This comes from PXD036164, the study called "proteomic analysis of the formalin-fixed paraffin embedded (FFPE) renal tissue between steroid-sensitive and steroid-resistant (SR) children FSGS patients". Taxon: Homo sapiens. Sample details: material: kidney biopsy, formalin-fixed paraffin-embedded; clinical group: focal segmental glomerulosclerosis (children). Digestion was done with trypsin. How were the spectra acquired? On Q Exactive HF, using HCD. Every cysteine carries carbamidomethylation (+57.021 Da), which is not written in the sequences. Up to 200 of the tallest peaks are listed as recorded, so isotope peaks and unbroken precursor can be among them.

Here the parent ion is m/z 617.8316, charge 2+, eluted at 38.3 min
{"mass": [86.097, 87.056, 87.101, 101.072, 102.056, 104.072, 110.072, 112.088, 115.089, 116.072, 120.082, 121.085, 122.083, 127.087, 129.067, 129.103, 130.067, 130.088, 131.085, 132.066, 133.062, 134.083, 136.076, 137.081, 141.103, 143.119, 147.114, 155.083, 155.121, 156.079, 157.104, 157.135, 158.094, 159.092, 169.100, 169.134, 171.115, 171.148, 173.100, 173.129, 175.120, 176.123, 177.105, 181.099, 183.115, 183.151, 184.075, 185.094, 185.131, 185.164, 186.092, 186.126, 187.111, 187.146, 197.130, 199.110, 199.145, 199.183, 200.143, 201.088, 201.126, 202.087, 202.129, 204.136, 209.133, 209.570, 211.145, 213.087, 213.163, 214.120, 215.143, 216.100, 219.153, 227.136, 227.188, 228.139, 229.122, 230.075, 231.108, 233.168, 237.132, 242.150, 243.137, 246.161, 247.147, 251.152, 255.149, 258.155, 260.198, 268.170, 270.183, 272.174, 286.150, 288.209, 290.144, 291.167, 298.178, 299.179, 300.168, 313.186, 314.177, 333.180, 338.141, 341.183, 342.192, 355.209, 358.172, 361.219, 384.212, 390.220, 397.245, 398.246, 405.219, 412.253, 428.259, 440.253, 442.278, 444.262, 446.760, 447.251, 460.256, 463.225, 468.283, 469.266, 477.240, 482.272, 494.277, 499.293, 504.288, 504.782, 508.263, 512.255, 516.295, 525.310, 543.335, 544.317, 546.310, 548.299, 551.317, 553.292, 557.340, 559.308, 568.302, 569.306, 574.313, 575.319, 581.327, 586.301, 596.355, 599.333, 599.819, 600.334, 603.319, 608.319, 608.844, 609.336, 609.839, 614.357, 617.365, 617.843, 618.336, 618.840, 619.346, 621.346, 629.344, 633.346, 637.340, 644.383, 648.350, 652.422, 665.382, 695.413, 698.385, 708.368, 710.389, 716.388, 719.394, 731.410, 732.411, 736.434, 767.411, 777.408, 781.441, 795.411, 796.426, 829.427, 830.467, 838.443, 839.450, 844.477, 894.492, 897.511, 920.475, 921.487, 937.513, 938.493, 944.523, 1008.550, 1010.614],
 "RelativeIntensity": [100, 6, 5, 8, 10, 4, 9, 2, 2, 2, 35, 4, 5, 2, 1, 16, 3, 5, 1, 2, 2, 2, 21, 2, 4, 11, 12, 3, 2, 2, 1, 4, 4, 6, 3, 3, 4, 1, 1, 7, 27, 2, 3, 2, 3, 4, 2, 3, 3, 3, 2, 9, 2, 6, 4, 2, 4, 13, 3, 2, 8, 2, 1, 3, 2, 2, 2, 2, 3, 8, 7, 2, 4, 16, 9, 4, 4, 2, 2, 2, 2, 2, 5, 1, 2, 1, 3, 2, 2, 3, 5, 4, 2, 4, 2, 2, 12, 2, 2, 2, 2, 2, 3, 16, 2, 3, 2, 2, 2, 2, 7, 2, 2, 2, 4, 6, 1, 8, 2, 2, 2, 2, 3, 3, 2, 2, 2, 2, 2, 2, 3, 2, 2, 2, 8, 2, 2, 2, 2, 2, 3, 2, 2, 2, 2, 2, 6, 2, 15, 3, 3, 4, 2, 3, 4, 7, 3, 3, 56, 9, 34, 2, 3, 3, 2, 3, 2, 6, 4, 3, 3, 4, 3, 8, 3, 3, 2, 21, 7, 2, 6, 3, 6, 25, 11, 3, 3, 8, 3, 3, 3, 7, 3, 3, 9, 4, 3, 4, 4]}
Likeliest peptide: (fo)-VVNVSSIM(ox)SVR
Match confidence: 0.85
Mods: formylation on the N-terminus and oxidation on M8
Formula: C51H91N15O18S
Monoisotopic mass: 1233.6387 Da
Bonds covered: 8 of 10
Taxon: Homo sapiens
Order not shown by the fragments: V1-V2, S9-V10
Peak annotations: 86.097 immonium L/I, 87.056 immonium N, 87.101 immonium L/I iso1, 112.088 immonium R-NH3, 158.094 y1-NH3, 175.120 y1, 176.123 y1 iso1, 199.145 a2, 209.133 b2-H2O, 227.136 b2, 228.139 b2 iso1, 313.186 a3, 341.183 b3, 361.219 y3, 440.253 b4, 508.263 y4, 557.340 y5-CH4SO, 603.319 y5-H2O, 621.346 y5, 708.368 y6, 710.389 b7-NH3, 731.410 y7-CH4SO, 732.411 y7-CH4SO iso1, 777.408 y7-H2O, 795.411 y7, 894.492 y8, 944.523 y9-CH4SO